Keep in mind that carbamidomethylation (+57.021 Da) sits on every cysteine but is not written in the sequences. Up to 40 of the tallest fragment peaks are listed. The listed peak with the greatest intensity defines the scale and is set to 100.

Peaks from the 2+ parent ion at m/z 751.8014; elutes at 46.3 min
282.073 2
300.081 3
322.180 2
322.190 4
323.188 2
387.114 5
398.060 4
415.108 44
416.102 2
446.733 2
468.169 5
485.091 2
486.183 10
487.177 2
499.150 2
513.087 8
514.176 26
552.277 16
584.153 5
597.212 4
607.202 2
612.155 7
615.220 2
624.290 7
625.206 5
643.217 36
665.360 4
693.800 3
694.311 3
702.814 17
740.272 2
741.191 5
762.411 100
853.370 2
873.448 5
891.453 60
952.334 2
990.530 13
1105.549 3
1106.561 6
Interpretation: S[Phospho]DDDVEPITEFR
Assignment confidence: confident
Modifications: phosphorylation on S1; Error: -6.1 ppm; Intensity explained: 83%; Bonds covered: 7 of 11; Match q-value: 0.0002; Organism: Homo sapiens; Neutral mass: 1501.588 Da; Specificity: one end was not made by the enzyme
What each peak is:
b3-H3PO4 300.081
y2 322.190
b3 398.060
b4-H3PO4 415.108
a4 485.091
b4 513.087
b5-H3PO4 514.176
y4 552.277
b5 612.155
b6-H3PO4 643.217
y5 665.360
precursor-H3PO4++ 702.814
b7-H3PO4 740.272
b6 741.191
y6 762.411
b8-H3PO4 853.370
y7-H2O 873.448
y7 891.453
y8 990.530
y9 1105.549

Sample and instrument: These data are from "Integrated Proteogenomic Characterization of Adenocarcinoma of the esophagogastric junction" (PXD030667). Sample: Homo sapiens. Proteolysis was carried out with trypsin. Analysis was carried out on autoflex.